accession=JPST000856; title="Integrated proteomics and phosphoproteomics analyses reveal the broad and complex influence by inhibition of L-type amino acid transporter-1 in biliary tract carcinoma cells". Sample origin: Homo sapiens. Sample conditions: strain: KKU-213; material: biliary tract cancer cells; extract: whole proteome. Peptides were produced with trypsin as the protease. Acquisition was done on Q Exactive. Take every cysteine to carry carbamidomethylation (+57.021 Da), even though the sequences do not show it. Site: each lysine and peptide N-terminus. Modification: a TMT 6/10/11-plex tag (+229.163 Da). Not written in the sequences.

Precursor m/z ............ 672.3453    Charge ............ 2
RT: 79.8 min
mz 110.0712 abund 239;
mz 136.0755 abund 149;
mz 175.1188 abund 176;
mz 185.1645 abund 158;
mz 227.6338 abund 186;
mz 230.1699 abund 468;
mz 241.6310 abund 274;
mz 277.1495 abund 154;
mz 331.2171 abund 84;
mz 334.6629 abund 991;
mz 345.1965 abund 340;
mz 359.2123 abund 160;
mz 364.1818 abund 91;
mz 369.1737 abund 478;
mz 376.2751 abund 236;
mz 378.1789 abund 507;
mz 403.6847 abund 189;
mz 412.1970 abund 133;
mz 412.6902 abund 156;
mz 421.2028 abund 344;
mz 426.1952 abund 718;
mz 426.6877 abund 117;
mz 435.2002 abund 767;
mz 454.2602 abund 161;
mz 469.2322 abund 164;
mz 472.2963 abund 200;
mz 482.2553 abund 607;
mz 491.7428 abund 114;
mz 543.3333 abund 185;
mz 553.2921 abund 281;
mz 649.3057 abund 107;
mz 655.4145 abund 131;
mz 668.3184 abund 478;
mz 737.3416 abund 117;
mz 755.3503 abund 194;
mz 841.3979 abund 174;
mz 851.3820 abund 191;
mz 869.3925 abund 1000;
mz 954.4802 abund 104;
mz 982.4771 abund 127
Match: DHADSNIVIM (confident, 99%)
Modifications: only the fixed ones | Elemental formula: C54[13C]4H95N14[15N]O19S | Share of listed intensity explained: 63% | Measured neutral mass: 1342.676 Da | Order taken from the database: V8-M10
Annotation:
mz 110.0712 abund 239 [imm(H)];
mz 136.0755 abund 149 [?];
mz 175.1188 abund 176 [?];
mz 185.1645 abund 158 [?];
mz 227.6338 abund 186 [?];
mz 230.1699 abund 468 [tag ion];
mz 241.6310 abund 274 [?];
mz 277.1495 abund 154 [?];
mz 331.2171 abund 84 [?];
mz 334.6629 abund 991 [?];
mz 345.1965 abund 340 [b1+];
mz 359.2123 abund 160 [?];
mz 364.1818 abund 91 [?];
mz 369.1737 abund 478 [b5-H2O++];
mz 376.2751 abund 236 [?];
mz 378.1789 abund 507 [b5++];
mz 403.6847 abund 189 [?];
mz 412.1970 abund 133 [?];
mz 412.6902 abund 156 [?];
mz 421.2028 abund 344 [?];
mz 426.1952 abund 718 [b6-H2O++];
mz 426.6877 abund 117 [b6-NH3++];
mz 435.2002 abund 767 [b6++];
mz 454.2602 abund 161 [a2+];
mz 469.2322 abund 164 [?];
mz 472.2963 abund 200 [?];
mz 482.2553 abund 607 [b2+];
mz 491.7428 abund 114 [b7++];
mz 543.3333 abund 185 [?];
mz 553.2921 abund 281 [b3+];
mz 649.3057 abund 107 [?];
mz 655.4145 abund 131 [?];
mz 668.3184 abund 478 [b4+];
mz 737.3416 abund 117 [b5-H2O+];
mz 755.3503 abund 194 [b5+];
mz 841.3979 abund 174 [a6+];
mz 851.3820 abund 191 [b6-H2O+];
mz 869.3925 abund 1000 [b6+];
mz 954.4802 abund 104 [a7+];
mz 982.4771 abund 127 [b7+]